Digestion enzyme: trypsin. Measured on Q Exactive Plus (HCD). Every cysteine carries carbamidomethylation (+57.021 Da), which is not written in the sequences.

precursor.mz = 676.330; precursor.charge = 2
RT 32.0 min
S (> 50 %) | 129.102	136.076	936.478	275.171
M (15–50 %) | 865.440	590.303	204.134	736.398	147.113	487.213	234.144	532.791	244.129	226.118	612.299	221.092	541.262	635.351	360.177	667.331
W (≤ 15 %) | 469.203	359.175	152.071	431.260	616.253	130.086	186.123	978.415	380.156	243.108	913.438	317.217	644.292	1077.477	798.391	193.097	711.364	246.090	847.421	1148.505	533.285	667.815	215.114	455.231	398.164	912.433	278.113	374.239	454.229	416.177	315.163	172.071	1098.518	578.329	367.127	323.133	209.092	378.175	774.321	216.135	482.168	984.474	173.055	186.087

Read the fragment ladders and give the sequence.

Charge 2+ and m/z 676.330 put the neutral mass of the precursor at 1350.645 Da.

Series: y; read from: C-terminus; start: water plus a proton (19.018):
y1 147.113: +128.095 = K
y2 204.134: +57.021 = G
y3 275.171: +71.037 = A
y4 374.239: +99.068 = V
y5 431.260: +57.021 = G
y6 578.329: +147.069 = F
y7 635.351: +57.022 = G
y8 736.398: +101.047 = T
y9 865.440: +129.042 = E
y10 936.478: +71.038 = A
Gap from the last y ion to MH+: 415.17 = a stretch that the mass alone does not identify

The b series is read from the N-terminus and starts from a proton (1.007):
b2 173.055: +172.048 = a mass that would fit D + G
b4 416.177: +243.122 = a mass that would fit D + K, or R + S
b5 487.213: +71.036 = A
b6 616.253: +129.040 = E
b8 774.321: +158.068 = a mass that would fit A + S, or G + T
b10 978.415: +204.094 = a mass that would fit F + G
b11 1077.477: +99.062 = V
Step from the final b ion to the whole peptide (MH+ - H2O): 256.17 = a mass that would fit K + Q

Combined: (172.048 Da)(243.122 Da)AETGFGVAGK. These steps give only the mass of each gap.

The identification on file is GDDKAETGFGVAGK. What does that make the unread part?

The gap of 172.048 is GD, calculated 172.048.
The gap of 243.122 is DK, calculated 243.122.
Its calculated mass is 1350.642 Da, and the precursor gives 1350.645.

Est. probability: 99%
Fragment matches:
y(1)-H2O+	129.102
y(1)-NH3+	130.086
y(1)+	147.113
b(2)+	173.055
y(2)-H2O+	186.123
y(2)+	204.134
internal DK-CO	216.135
internal DK	244.129
y(3)+	275.171
y(4)+	374.239
b(4)-H2O+	398.164
b(4)+	416.177
y(5)+	431.260
b(5)-H2O+	469.203
b(5)+	487.213
y(11)++	532.791
y(6)+	578.329
y(12)++	590.303
b(6)+	616.253
y(7)+	635.351
precursor-NH3++	667.815
y(8)+	736.398
b(8)+	774.321
y(9)+	865.440
y(10)+	936.478
b(10)+	978.415
b(11)+	1077.477